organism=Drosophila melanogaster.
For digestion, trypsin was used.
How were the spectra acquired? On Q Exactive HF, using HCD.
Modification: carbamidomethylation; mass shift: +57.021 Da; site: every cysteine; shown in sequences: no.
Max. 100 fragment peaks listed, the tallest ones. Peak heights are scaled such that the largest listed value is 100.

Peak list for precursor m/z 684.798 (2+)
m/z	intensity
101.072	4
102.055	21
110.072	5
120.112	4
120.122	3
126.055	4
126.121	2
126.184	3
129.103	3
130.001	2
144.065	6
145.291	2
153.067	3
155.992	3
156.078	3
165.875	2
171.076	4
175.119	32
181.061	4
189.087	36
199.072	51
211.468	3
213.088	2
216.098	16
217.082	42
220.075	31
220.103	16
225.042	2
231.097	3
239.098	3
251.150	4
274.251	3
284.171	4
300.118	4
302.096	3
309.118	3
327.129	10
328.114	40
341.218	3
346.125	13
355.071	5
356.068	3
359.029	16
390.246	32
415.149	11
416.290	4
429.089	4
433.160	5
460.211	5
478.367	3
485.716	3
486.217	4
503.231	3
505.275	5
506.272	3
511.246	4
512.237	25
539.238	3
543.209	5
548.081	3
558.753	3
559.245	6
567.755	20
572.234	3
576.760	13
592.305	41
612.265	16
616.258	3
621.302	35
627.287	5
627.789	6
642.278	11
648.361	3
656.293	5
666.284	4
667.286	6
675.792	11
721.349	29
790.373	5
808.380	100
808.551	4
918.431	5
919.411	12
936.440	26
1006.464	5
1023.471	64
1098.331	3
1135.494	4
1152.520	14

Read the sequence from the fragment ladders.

The precursor ion (m/z 684.798, charge 2+) has a neutral mass of 1367.581 Da.

y series from the C-terminal end, starting value H2O + H+ (19.018):
y1 175.119: +156.101 = R
y3 390.246: +215.127 = a gap (could be K + S, in either order)
y4 505.275: +115.029 = D
y5 592.305: +87.030 = S
y6 721.349: +129.044 = E
y7 808.380: +87.031 = S
y8 936.440: +128.060 = Q
y9 1023.471: +87.031 = S
y10 1152.520: +129.049 = E
Gap between the last y ion and the whole peptide (MH+): 216.07 = a gap (could be D + T, or E + S, in either order)

b-ion series, N-terminus onward, starting at 1.007 (a proton):
b2 217.082: +216.075 = a gap (could be D + T, or E + S, in either order)
b3 346.125: +129.043 = E
b4 433.160: +87.035 = S

So far the sequence reads <216.075>ESQSESD<215.127>R, with masses in place of the unread parts.

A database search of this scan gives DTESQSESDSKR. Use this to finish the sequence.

DT weighs 216.075, for the gap of 216.075.
SK weighs 215.127, for the gap of 215.127.
Whole peptide: calculated 1367.580 Da, measured 1367.581.

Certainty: very strong
Fragment ions:
101.07 imm. Q
102.06 imm. E
175.12 y1
189.09 a2
199.07 b2-H2O
213.09 internal-TE-H2O
216.10 internal-SQ
217.08 b2
231.10 internal-TE
328.11 b3-H2O
346.13 b3
390.25 y3
415.15 b4-H2O
433.16 b4
460.21 y8-NH3++
503.23 y9-H2O++
505.28 y4
512.24 y9++
543.21 b5-H2O
567.76 y10-H2O++
576.76 y10++
592.31 y5
627.29 y11++
627.79 y11++ 13C
675.79 p-H2O++
721.35 y6
790.37 y7-H2O
808.38 y7
918.43 y8-H2O
919.41 y8-NH3
936.44 y8
1023.47 y9
1135.49 y10-NH3
1152.52 y10